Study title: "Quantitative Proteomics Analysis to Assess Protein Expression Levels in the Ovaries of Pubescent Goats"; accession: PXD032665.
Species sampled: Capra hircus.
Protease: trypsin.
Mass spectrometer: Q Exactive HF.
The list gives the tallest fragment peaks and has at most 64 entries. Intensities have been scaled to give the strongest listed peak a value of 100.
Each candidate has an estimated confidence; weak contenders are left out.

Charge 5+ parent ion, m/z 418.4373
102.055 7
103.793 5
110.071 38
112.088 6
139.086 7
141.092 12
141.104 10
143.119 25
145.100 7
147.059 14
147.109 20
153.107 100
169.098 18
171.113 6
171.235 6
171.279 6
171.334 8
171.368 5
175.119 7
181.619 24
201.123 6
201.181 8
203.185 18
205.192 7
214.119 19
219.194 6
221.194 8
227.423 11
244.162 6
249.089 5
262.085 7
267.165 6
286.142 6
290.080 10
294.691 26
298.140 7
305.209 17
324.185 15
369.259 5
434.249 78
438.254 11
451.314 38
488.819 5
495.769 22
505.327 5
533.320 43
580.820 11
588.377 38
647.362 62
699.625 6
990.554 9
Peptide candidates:
1. [iTRAQ8plex]-EVNPALGIDC[Propionamide]LHK[iTRAQ8plex], probability 0.70
Peak labels: 451.314 (y1 +K[iTRAQ8plex]), 588.377 (y2 +H), 294.691 (y2^2), 438.254 (y4^2 +C[Propionamide]L), 495.769 (y5^2 +D), 580.820 (y7^2 +GI), 434.249 (b1 +[iTRAQ8plex]-E), 533.320 (b2 +V), 647.362 (b3 +N), 505.327 (a2), 143.119 (internal LG-CO), 169.098 (internal PA), 171.113 (internal LG), 214.119 (internal VN), 262.085 (internal DC[Propionamide]-CO), 290.080 (internal DC[Propionamide]), 102.055 (imm E), 110.071 (imm H), 305.209 (tag ion)